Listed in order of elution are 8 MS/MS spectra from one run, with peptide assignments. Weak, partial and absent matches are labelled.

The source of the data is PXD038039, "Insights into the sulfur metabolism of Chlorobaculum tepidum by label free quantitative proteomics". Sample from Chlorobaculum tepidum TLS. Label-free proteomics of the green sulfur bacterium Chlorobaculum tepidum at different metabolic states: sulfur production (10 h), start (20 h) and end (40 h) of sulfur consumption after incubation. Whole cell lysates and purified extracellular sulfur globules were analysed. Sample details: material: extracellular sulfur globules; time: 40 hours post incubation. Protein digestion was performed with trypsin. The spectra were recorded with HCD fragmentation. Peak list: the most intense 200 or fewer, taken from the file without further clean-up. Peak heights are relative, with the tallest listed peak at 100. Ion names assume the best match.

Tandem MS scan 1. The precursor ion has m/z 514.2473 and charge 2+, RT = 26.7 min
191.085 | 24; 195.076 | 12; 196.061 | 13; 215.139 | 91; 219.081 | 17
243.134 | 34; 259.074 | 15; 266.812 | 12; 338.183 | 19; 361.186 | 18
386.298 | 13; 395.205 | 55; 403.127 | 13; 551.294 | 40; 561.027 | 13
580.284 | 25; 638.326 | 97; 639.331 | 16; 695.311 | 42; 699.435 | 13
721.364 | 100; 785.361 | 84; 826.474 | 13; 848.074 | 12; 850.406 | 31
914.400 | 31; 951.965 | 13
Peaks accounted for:
338.183	y_2+ +YR
395.205	y_3+ +G
551.294	y_5+ +GV
638.326	y_6+ +S
785.361	y_7+ +M(ox)
914.400	y_8+ +E
243.134	b_2+ +LE
721.364	y_7-CH4SO+
850.406	y_8-CH4SO+
215.139	a_2+
639.331	y_6+ isotope
Plausible peptides:
* LEM(ox)SGVGYR 99%
Observed mass: 1026.480 Da
Order not shown by the fragments: G5-V6, Y8-R9

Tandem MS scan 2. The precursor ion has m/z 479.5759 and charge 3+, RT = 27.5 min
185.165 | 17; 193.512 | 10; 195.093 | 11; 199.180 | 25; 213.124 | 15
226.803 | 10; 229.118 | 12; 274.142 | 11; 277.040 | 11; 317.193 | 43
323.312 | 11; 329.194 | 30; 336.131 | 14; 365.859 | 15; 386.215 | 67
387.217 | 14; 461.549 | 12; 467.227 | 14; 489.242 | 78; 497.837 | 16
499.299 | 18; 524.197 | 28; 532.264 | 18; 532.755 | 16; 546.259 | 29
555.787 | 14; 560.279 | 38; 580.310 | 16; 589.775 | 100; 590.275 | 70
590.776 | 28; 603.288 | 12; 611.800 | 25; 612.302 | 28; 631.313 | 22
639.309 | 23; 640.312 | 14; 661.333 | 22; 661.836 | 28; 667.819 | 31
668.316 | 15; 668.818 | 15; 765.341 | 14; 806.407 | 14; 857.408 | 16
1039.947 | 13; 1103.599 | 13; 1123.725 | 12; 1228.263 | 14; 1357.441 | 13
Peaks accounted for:
317.193	y_3+ +AAR
489.242	y_5+ +GD
560.279	y_6+ +A
631.313	y_7+ +A
857.408	y_9+ +PE
580.310	b_5+
806.407	b_7+ +PE
199.180	a_2+
467.227	int. LEHS
Plausible peptides:
* LLEHSPEAAGDAAR 90%
Observed mass: 1435.706 Da
Order not shown by the fragments: L1-S5, P6-E7, G10-D11, A12-R14

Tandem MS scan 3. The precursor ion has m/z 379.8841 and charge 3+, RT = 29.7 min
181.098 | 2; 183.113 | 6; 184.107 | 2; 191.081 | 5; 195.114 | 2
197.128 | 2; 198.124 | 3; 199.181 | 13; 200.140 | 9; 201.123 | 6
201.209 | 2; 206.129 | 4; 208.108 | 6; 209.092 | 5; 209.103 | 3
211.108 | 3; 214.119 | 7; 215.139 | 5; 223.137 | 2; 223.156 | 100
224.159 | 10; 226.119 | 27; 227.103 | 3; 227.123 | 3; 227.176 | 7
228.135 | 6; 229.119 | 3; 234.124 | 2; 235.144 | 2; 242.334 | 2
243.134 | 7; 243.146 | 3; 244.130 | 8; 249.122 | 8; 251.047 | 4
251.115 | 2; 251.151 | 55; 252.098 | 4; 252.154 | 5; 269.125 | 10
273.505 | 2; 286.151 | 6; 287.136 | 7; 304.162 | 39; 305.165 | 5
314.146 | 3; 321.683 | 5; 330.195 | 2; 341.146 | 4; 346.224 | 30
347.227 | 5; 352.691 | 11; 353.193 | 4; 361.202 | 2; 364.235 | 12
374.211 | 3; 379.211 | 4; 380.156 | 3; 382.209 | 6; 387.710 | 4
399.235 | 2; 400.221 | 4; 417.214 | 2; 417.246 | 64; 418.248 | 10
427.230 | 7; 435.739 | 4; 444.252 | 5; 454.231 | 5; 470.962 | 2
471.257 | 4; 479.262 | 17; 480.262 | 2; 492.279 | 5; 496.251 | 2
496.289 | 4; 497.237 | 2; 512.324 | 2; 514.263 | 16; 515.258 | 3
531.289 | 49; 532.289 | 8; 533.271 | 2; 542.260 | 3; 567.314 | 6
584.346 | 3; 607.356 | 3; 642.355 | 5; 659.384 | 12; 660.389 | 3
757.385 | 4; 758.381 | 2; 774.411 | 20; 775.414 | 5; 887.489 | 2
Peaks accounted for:
304.162	y_2+ +ER
417.246	y_3+ +L
531.289	y_4+ +N
659.384	y_5+ +K
330.195	y_5++
774.411	y_6+ +D
387.710	y_6++
887.489	y_7+ +I
444.252	y_7++
251.151	b_2+ +HI
364.235	b_3+ +I
479.262	b_4+ +D
607.356	b_5+ +K
361.202	b_6++ +N
286.151	y_2-H2O+
287.136	y_2-NH3+
399.235	y_3-H2O+
400.221	y_3-NH3+
514.263	y_4-NH3+
642.355	y_5-NH3+
321.683	y_5-NH3++
757.385	y_6-NH3+
435.739	y_7-NH3++
492.279	y_8-NH3++
346.224	b_3-H2O+
352.691	b_6-NH3++
223.156	a_2+
374.211	parent-NH3+++
199.181	int. II-CO
200.140	int. NL-CO
201.123	int. ID-CO
215.139	int. LE-CO
227.176	int. II
228.135	int. NL
229.119	int. ID
243.134	int. LE
243.146	int. KN
244.130	int. DK
471.257	int. IDKN
224.159	a_2+ isotope
252.154	b_2+ isotope
305.165	y_2+ isotope
347.227	b_3-H2O+ isotope
353.193	b_6-NH3++ isotope
418.248	y_3+ isotope
480.262	b_4+ isotope
532.289	y_4+ isotope
660.389	y_5+ isotope
775.414	y_6+ isotope
Plausible peptides:
* HIIDKNLER 99%
Observed mass: 1136.630 Da
Order not shown by the fragments: H1-I2, E8-R9

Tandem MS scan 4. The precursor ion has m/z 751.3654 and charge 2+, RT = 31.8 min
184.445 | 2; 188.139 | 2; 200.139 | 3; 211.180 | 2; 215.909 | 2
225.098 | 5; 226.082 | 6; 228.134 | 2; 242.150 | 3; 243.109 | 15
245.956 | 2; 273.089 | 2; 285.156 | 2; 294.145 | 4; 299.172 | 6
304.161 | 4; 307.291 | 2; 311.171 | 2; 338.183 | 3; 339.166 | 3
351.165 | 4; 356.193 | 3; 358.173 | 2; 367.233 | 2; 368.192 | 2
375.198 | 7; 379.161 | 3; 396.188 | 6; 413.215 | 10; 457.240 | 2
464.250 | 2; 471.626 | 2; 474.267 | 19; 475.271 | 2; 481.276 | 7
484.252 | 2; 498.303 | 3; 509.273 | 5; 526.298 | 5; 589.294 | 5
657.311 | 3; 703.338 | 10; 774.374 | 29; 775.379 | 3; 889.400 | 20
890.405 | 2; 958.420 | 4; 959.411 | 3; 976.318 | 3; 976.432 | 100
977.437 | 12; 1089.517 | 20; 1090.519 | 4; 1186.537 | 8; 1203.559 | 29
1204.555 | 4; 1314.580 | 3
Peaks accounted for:
304.161	y_2+ +ER
375.198	y_3+ +A
474.267	y_4+ +V
589.294	y_5+ +D
703.338	y_6+ +N
774.374	y_7+ +A
889.400	y_8+ +D
976.432	y_9+ +S
1089.517	y_10+ +I
1203.559	y_11+ +N
299.172	b_3+ +GLQ
413.215	b_4+ +N
526.298	b_5+ +I
358.173	y_3-NH3+
457.240	y_4-NH3+
958.420	y_9-H2O+
959.411	y_9-NH3+
1186.537	y_11-NH3+
657.311	y_12-H2O++
396.188	b_4-NH3+
509.273	b_5-NH3+
498.303	a_5+
200.139	int. NI-CO
228.134	int. NI
242.150	int. LQ
243.109	int. QN
356.193	int. LQN
475.271	y_4+ isotope
775.379	y_7+ isotope
890.405	y_8+ isotope
977.437	y_9+ isotope
1090.519	y_10+ isotope
1204.555	y_11+ isotope
Plausible peptides:
* GLQNISDANDVAER 99%
Observed mass: 1500.716 Da
Order not shown by the fragments: G1-Q3, E13-R14

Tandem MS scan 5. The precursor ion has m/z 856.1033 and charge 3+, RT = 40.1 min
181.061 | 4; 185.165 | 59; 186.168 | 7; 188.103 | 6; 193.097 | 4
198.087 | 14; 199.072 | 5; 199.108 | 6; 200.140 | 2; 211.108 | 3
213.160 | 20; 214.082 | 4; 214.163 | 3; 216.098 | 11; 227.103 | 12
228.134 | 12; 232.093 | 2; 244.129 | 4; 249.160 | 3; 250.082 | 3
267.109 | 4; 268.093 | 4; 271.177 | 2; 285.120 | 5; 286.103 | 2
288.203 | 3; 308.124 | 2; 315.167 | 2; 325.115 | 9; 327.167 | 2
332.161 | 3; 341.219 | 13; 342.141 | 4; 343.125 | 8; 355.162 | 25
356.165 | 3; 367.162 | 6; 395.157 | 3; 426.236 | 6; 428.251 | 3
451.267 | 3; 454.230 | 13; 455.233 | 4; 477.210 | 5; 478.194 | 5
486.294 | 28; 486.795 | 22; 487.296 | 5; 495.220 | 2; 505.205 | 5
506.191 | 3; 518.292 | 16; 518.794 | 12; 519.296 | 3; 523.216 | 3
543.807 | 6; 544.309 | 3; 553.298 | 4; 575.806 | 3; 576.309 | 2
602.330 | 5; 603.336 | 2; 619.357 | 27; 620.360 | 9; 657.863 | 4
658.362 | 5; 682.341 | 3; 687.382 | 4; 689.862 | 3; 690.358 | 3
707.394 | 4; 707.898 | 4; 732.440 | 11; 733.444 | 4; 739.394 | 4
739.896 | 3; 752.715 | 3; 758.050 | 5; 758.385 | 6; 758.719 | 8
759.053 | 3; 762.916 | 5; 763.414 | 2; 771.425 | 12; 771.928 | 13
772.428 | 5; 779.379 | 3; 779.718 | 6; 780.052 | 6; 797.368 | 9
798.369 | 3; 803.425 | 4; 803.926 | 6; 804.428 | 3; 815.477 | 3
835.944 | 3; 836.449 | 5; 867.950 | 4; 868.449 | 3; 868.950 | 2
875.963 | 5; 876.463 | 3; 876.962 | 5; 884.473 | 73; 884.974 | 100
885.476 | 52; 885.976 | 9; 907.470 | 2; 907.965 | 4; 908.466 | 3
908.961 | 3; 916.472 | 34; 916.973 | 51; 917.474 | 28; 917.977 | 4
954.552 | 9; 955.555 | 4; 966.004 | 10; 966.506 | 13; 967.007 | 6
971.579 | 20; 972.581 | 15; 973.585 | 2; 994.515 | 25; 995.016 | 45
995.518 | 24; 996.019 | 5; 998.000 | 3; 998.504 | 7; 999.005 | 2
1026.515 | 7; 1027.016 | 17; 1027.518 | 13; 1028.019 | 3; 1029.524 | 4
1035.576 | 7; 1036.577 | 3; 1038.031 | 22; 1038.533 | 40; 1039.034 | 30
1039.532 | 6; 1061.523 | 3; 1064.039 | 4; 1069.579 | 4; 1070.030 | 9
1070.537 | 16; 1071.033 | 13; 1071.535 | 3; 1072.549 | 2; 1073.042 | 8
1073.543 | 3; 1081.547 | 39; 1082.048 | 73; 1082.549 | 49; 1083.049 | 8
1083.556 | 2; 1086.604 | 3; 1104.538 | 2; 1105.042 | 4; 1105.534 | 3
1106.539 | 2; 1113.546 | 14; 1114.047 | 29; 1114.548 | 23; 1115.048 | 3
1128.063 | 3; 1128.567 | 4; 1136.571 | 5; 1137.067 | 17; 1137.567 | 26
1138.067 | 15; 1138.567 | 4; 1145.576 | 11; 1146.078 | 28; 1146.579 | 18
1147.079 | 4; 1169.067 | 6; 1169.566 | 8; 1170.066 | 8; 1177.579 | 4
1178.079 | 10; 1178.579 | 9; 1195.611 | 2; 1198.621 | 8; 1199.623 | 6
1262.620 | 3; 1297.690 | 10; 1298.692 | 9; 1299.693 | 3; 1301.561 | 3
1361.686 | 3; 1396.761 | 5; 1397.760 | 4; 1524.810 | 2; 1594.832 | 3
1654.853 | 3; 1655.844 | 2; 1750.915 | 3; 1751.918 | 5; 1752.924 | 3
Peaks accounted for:
288.203	y_2+ +IR
451.267	y_3+ +Y
619.357	y_5+ +PA
732.440	y_6+ +I
1035.576	y_8+ +M(ox)R
518.292	y_8++
575.806	y_9++ +D
689.862	y_11++ +VE
739.394	y_12++ +V
803.425	y_13++ +Q
867.950	y_14++ +E
916.472	y_15++ +P
998.000	y_16++ +Y
1026.515	y_17++ +G
1070.030	y_18++ +S
1113.546	y_19++ +S
1177.579	y_20++ +Q
213.160	b_2+ +LV
341.219	b_3+ +Q
428.251	b_4+ +S
271.177	y_2-NH3+
602.330	y_5-NH3+
971.579	y_8-CH4SO+
486.294	y_8-CH4SO++
1086.604	y_9-CH4SO+
543.807	y_9-CH4SO++
1262.620	y_10-NH3+
1361.686	y_11-NH3+
657.863	y_11-CH4SO++
707.394	y_12-CH4SO++
771.425	y_13-CH4SO++
835.944	y_14-CH4SO++
884.473	y_15-CH4SO++
907.470	y_15-H2O++
907.965	y_15-NH3++
966.004	y_16-CH4SO++
994.515	y_17-CH4SO++
1038.031	y_18-CH4SO++
1061.523	y_18-NH3++
1081.547	y_19-CH4SO++
1104.538	y_19-H2O++
1105.042	y_19-NH3++
1145.576	y_20-CH4SO++
1169.067	y_20-NH3++
185.165	a_2+
214.082	int. SSG-H2O
232.093	int. SSG
308.124	int. SGY
315.167	int. VQS
332.161	int. PAY
355.162	int. PEQ
395.157	int. SSGY
454.230	int. PEQV
553.298	int. PEQVV
682.341	int. PEQVVE
186.168	a_2+ isotope
214.163	b_2+ isotope
356.165	int. PEQ isotope
455.233	int. PEQV isotope
486.795	y_8-CH4SO++ isotope
487.296	y_8-CH4SO++ 2nd isotope
518.794	y_8++ isotope
519.296	y_8++ 2nd isotope
544.309	y_9-CH4SO++ isotope
576.309	y_9++ isotope
603.336	y_5-NH3+ isotope
620.360	y_5+ isotope
658.362	y_11-CH4SO++ isotope
690.358	y_11++ isotope
707.898	y_12-CH4SO++ isotope
733.444	y_6+ isotope
739.896	y_12++ isotope
771.928	y_13-CH4SO++ isotope
772.428	y_13-CH4SO++ 2nd isotope
803.926	y_13++ isotope
804.428	y_13++ 2nd isotope
868.449	y_14++ isotope
868.950	y_14++ 2nd isotope
884.974	y_15-CH4SO++ isotope
885.476	y_15-CH4SO++ 2nd isotope
885.976	y_15-CH4SO++ 3rd isotope
908.466	y_15-NH3++ isotope
908.961	y_15-NH3++ 2nd isotope
916.973	y_15++ isotope
917.474	y_15++ 2nd isotope
917.977	y_15++ 3rd isotope
966.506	y_16-CH4SO++ isotope
967.007	y_16-CH4SO++ 2nd isotope
972.581	y_8-CH4SO+ isotope
973.585	y_8-CH4SO+ 2nd isotope
995.016	y_17-CH4SO++ isotope
995.518	y_17-CH4SO++ 2nd isotope
996.019	y_17-CH4SO++ 3rd isotope
998.504	y_16++ isotope
999.005	y_16++ 2nd isotope
1027.016	y_17++ isotope
1027.518	y_17++ 2nd isotope
1028.019	y_17++ 3rd isotope
1036.577	y_8+ isotope
1038.533	y_18-CH4SO++ isotope
1039.034	y_18-CH4SO++ 2nd isotope
1039.532	y_18-CH4SO++ 3rd isotope
1070.537	y_18++ isotope
1071.033	y_18++ 2nd isotope
1071.535	y_18++ 3rd isotope
1082.048	y_19-CH4SO++ isotope
1082.549	y_19-CH4SO++ 2nd isotope
1083.049	y_19-CH4SO++ 3rd isotope
1105.534	y_19-NH3++ isotope
1114.047	y_19++ isotope
1114.548	y_19++ 2nd isotope
1115.048	y_19++ 3rd isotope
1146.078	y_20-CH4SO++ isotope
1146.579	y_20-CH4SO++ 2nd isotope
1147.079	y_20-CH4SO++ 3rd isotope
1169.566	y_20-NH3++ isotope
1170.066	y_20-NH3++ 2nd isotope
Plausible peptides:
* LVQSSGYPEQVVEDM(ox)RIPAYIR 99%
Observed mass: 2565.288 Da
Order not shown by the fragments: L1-V2, V12-E13, M15-R16, P18-A19, I21-R22

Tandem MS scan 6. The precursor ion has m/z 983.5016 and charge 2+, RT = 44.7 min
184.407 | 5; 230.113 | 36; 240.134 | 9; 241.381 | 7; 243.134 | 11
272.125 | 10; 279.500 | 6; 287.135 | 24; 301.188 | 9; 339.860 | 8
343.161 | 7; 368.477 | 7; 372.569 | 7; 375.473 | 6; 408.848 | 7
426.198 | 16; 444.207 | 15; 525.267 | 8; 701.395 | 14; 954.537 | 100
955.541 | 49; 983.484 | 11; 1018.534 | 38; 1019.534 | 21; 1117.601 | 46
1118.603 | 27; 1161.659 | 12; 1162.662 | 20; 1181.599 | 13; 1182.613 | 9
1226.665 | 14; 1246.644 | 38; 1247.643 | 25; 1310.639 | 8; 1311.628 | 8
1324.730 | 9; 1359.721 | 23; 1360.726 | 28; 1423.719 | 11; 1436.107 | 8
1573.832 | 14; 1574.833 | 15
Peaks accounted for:
1018.534	y_10+
1181.599	y_11+ +Y
1310.639	y_12+ +E
1423.719	y_13+ +I
230.113	b_3+ +TAG
444.207	b_5+ +VD
701.395	y_7-CH4SO+
954.537	y_10-CH4SO+
1117.601	y_11-CH4SO+
1246.644	y_12-CH4SO+
1359.721	y_13-CH4SO+
426.198	b_5-H2O+
525.267	b_6-H2O+
272.125	int. GVD
343.161	int. AGVD
955.541	y_10-CH4SO+ isotope
1019.534	y_10+ isotope
1118.603	y_11-CH4SO+ isotope
1182.613	y_11+ isotope
1247.643	y_12-CH4SO+ isotope
1360.726	y_13-CH4SO+ isotope
Plausible peptides:
* TAGVDVIEYPGVLSGVSM(ox)R 90%
Observed mass: 1964.989 Da
Order not shown by the fragments: T1-G3, V4-D5, P10-R19

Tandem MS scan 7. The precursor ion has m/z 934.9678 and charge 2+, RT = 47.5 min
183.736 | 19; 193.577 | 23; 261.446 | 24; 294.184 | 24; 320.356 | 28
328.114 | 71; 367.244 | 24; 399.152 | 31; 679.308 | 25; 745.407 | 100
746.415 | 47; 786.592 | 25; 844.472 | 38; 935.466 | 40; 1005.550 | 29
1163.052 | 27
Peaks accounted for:
745.407	y_7+
844.472	y_8+ +V
328.114	int. PDD
399.152	int. PDDA
746.415	y_7+ isotope
Plausible peptides:
* (pyro)-QPFPDDASIAVPTESLAK 60%
Observed mass: 1867.921 Da

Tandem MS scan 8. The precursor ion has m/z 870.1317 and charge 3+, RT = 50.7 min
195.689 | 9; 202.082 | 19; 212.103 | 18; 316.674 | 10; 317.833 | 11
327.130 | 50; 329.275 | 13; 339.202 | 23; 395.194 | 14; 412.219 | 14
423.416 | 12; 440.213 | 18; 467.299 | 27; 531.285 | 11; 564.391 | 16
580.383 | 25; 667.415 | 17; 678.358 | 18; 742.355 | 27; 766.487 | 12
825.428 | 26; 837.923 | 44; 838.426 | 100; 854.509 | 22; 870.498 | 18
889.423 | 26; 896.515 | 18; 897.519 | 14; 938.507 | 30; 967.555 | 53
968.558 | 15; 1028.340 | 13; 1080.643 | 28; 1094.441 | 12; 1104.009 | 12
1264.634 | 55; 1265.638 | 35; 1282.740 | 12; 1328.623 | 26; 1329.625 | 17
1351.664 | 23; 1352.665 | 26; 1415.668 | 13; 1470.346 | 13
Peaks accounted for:
742.355	y_6+
889.423	y_7+ +F
1328.623	y_11+
1415.668	y_12+ +S
202.082	b_2+ +SN
896.515	b_9+
967.555	b_10+ +A
1080.643	b_11+ +I
531.285	y_5-CH4SO+
678.358	y_6-CH4SO+
825.428	y_7-CH4SO+
938.507	y_8-CH4SO+
1264.634	y_11-CH4SO+
1351.664	y_12-CH4SO+
327.130	int. PND
339.202	int. PVAA
412.219	int. ISPN
440.213	int. PNDI
897.519	b_9+ isotope
968.558	b_10+ isotope
1265.638	y_11-CH4SO+ isotope
1329.625	y_11+ isotope
1352.665	y_12-CH4SO+ isotope
Plausible peptides:
* SNVSLKPVAAIISPNDIFFSM(ox)VSR 90%
Observed mass: 2607.373 Da
Order not shown by the fragments: S1-N2, V3-A9, P14-I17, F19-R24